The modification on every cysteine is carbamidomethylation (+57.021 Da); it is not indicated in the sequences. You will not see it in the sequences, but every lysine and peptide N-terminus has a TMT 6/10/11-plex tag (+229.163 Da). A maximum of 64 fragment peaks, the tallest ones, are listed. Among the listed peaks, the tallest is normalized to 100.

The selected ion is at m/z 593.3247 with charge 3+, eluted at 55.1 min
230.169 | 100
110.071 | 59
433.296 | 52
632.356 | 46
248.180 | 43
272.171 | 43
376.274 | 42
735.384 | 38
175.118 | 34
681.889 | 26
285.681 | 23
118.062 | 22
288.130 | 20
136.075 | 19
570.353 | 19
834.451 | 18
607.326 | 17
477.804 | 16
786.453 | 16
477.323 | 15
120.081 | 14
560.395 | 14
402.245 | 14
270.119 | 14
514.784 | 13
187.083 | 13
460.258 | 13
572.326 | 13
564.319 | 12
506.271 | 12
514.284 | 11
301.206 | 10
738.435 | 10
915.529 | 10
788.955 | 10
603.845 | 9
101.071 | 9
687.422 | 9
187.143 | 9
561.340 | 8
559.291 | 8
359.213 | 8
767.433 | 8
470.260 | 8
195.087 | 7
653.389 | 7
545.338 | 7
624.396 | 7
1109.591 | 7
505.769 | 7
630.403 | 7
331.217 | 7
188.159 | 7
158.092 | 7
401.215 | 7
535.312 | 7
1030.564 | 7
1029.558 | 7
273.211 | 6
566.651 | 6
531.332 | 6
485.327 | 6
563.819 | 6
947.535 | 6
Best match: ETFQVLNM(+15.99)HGK (almost certain, 99%)
Modified residues: oxidation on M8
Molecular formula: C73[13C]8H130N18[15N]2O22S
Calculated mass: 1776.9598 Da
Precursor mass error: -4.3 ppm
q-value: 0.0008
Fragment assignments: whole tag at 230.169, imm H at 110.071, y2+ at 433.296, y1+ at 376.274, b4+ at 735.384, y3++ at 285.681, y3+ at 570.353, b5+ at 834.451, b3+ at 607.326, imm F at 120.081, b2+ at 460.258, imm Q at 101.071, b1+ at 359.213, y5-CH4SO+ at 767.433, y4-CH4SO+ at 653.389, a1+ at 331.217, b6+ at 947.535

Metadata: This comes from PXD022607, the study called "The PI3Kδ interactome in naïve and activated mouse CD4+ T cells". In terms of species, the sample is from Mus musculus. Sample conditions: material: CD4+ T cell blasts; extract: streptavidin affinity purification; mixed: p110δ-AviTag vs control pull-down, unstimulated vs TCR-stimulated. Proteins were cut into peptides with trypsin. Peptides were fragmented with HCD and the spectra were recorded on Q Exactive Plus.